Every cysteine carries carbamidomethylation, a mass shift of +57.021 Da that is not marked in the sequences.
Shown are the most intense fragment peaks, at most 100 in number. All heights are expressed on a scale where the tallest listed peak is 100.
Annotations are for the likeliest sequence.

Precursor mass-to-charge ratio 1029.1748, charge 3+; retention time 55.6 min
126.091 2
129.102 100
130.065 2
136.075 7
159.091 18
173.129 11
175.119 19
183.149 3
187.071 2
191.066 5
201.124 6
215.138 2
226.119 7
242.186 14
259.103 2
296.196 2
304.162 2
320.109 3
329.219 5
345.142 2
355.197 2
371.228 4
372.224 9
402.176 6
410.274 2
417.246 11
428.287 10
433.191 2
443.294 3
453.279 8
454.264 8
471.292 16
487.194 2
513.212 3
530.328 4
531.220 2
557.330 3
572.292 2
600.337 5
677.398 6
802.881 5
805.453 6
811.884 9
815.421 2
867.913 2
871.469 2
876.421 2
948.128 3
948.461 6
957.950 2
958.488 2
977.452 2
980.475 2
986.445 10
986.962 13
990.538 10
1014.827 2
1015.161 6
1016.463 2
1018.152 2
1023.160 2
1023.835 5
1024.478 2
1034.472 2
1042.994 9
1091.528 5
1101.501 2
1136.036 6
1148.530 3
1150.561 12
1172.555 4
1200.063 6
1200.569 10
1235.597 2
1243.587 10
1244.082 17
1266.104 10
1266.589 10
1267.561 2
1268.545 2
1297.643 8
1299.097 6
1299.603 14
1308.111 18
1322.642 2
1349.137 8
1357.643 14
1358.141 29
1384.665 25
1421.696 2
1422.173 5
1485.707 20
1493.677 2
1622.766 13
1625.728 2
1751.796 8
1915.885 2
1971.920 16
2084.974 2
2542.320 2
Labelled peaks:
- y1, 175.119
- y2, 304.162
- y3, 417.246
- y4, 530.328
- y5, 677.398
- y6, 805.453
- y8, 990.538
- y9, 1150.561
- y10, 1297.643
- y11, 1384.665
- y12, 1485.707
- y13, 1622.766
- y13^2, 811.884
- y14, 1751.796
- y14^2, 876.421
- y15^2, 957.950
- y16, 1971.920
- y16^2, 986.445
- y17, 2084.974
- y17^2, 1042.994
- y18^2, 1136.036
- y20^2, 1200.063
- y21^2, 1243.587
- y22^2, 1308.111
- y23^2, 1357.643
- b2, 201.124
- b3, 372.224
- b4, 471.292
- b5, 600.337
- b8, 815.421
- y13-H2O^2, 802.881
- y14-NH3^2, 867.913
- y16-H2O^2, 977.452
- y17-NH3^2, 1034.472
- y22-H2O^2, 1299.097
- y22-NH3^2, 1299.603
- y23-NH3^2, 1349.137
- b3-NH3, 355.197
- b4-H2O, 453.279
- b4-NH3, 454.264
- a2, 173.129
- prec-H2O^3, 1023.160
- ESGA internal, 345.142
- SGAW internal, 402.176
- GYEH internal, 487.194
- YEHT internal, 531.220
- imm Y, 136.075
- imm W, 159.091
- y20^2 13C, 1200.569
- y21^2 13C, 1244.082
- y23^2 13C, 1358.141
Top candidate: SLK(+43.01)VESGAWIGYEHTSFCGQQFILER
Estimated confidence: good, 90%
Chemical formula: C138H205N37O42S; Theoretical neutral mass: 3084.4764 Da; Explained intensity: 62%; Bond coverage: 22 of 25; Species: Homo sapiens; Order not shown by the fragments: S1-L2, G7-A8, G19-Q20

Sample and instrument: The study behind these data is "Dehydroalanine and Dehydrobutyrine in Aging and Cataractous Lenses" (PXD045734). Taxonomy: Homo sapiens. The study quantifies dehydroalanine and dehydrobutyrine modifications on human lens proteins as a function of donor age and age-related nuclear cataract. Lenses from donors of different age groups, with or without cataract, were dissected into regions and fractionated by solubility before label-free proteomics. Sample details: material: lens fiber cells; extract: urea-insoluble fraction; lens region: outer nucleus. Protease used: trypsin. The peptide ions were fragmented by HCD; the mass spectrometer was Q Exactive.